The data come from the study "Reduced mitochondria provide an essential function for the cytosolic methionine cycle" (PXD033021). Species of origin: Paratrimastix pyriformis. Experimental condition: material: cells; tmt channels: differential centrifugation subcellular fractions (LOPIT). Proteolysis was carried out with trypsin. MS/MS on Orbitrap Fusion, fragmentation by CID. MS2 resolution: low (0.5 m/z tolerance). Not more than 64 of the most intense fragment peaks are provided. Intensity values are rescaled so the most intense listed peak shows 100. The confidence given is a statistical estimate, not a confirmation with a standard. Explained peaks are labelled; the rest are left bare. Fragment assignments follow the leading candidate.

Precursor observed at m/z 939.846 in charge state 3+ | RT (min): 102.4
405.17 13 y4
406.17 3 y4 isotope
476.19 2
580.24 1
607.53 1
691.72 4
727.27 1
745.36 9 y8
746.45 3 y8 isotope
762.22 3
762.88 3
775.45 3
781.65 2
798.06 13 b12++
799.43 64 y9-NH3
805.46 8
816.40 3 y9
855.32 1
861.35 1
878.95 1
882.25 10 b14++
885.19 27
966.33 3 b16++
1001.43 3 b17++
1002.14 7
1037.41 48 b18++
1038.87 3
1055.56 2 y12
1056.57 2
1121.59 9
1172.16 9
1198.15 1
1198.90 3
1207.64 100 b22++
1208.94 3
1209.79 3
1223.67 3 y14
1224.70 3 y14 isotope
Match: (tmt)-EEAPEK(tmt)APAAAAPAPAAAPATAPAAF (prob. 0.90)
Modified residues: a TMT 6/10/11-plex tag on the N-terminus and a TMT 6/10/11-plex tag on K6
Chemical formula: C122[13C]8H203N29[15N]2O38
Calculated mass: 2816.5114 Da
Bond coverage: 6 of 25
Neutral mass: 2816.516 Da